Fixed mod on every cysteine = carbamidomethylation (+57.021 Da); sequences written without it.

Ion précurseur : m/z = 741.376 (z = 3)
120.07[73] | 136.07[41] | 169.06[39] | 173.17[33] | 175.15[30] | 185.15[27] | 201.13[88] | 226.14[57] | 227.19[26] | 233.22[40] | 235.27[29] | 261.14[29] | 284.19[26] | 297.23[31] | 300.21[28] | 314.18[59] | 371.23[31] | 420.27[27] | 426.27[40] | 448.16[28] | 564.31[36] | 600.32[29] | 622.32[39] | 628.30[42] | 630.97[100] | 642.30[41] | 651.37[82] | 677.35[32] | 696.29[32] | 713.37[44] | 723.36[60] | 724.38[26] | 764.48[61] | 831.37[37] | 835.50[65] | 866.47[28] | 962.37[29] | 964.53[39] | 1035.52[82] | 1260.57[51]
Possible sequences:
1. AEIFSDPAMPQAEALSYLLR (99%)
Mods: none
Elemental formula: C100H156N24O31S
Matched intensity: 54%
Backbone bonds with an ion: 10 of 19
Ion assignments: 630.97 y11 2+, 201.13 b2 or y3 2+, 1035.52 y9, 651.37 y5, 120.07 immonium F, 835.50 y7, 764.48 y6, 314.18 b3, 1260.57 y11, 136.07 immonium Y, 964.53 y8, 831.37 b8, 564.31 y4, 173.17 a2, 696.29 y12 2+, 175.15 y1, 962.37 b9

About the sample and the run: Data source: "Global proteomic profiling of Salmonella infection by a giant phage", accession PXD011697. Conditions of this sample: organism: Salmonella enterica serovar Typhimurium; material: cells; medium: M9CA medium with glucose. The enzyme used for digestion was trypsin. MS instrument: Orbitrap Fusion Lumos. Fragment masses are of low resolution, good to about 0.5 m/z.